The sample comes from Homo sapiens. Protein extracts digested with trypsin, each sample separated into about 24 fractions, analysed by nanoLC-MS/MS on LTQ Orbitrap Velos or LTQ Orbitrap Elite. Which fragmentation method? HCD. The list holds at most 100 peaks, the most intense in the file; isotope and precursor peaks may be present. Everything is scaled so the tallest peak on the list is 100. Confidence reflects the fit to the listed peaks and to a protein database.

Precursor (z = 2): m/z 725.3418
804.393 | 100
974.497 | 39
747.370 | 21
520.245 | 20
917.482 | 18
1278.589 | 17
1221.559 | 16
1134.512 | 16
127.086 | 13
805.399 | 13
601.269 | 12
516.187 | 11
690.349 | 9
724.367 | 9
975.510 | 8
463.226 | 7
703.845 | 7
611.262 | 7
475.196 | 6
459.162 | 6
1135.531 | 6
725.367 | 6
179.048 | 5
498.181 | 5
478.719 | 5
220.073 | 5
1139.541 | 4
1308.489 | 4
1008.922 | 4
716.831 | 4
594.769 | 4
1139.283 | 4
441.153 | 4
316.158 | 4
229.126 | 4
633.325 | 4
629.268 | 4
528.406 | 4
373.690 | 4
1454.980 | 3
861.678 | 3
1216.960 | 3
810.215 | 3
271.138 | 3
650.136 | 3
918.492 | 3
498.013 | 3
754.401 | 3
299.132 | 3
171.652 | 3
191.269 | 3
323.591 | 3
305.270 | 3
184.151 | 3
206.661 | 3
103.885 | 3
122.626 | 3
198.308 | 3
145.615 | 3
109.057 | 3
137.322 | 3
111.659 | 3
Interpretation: (carb)-KGSC(cam)GIGGGIGGGSSR
Chance of being right: 99%
Lower-ranked matches: none found
Mods: carbamylation on the N-terminus and carbamidomethylation on C4
Elemental formula: C55H96N22O22S
Calculated mass: 1448.6790 Da
Precursor mass error: -6.9 ppm
Intensity explained: 64%
Measured neutral mass: 1448.669 Da
Residues the ladder does not order: G12-S14, S15-R16
Assigned peaks:
| m/z | ion |
|---|---|
| 463.23 | y5 |
| 520.25 | y6 +G |
| 633.33 | y7 +I |
| 690.35 | y8 +G |
| 747.37 | y9 +G |
| 804.39 | y10 +G |
| 917.48 | y11 +I |
| 974.50 | y12 +G |
| 1134.51 | y13 +C(cam) |
| 1221.56 | y14 +S |
| 1278.59 | y15 +G |
| 229.13 | b2 +(carb)-KG |
| 316.16 | b3 +S |
| 594.77 | b14++ |
| 299.13 | b3-NH3 |
| 459.16 | b4-NH3 |
| 516.19 | b5-NH3 |
| 629.27 | b6-NH3 |
| 716.83 | precursor-NH3++ |
| 805.40 | y10 iso1 |
| 918.49 | y11 iso1 |